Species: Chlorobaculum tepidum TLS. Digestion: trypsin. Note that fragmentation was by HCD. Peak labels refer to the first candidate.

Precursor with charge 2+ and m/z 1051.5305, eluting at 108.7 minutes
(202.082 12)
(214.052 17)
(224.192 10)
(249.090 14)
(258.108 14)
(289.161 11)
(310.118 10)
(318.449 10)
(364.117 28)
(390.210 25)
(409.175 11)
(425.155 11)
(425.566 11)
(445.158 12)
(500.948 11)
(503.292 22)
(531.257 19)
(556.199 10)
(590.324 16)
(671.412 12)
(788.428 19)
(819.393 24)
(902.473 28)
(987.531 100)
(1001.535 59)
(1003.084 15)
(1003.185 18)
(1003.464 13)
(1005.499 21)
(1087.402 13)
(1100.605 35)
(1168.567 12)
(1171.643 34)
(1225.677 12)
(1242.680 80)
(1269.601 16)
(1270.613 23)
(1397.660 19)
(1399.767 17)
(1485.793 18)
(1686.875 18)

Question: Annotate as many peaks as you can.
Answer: 202.082 internal-SN | 258.108 internal-QE | 289.161 y2 | 390.210 y3 | 503.292 y4 | 788.428 y7 | 902.473 y8 | 1001.535 y9 | 1100.605 y10 | 1171.643 y11 | 1242.680 y12 | 1485.793 y15 | 1686.875 y17

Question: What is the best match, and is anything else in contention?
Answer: SAQESNSGVAAVVNGVEITNR (very high)
Another precursor seems to contribute: TM[Oxidation]DLDLQTYSVGGDSTINR (2+), giving 249.090 b2 | 364.117 b3 | 590.324 y5 | 819.393 y8 | 1005.499 y10 | 1269.601 y12 | 1397.660 y13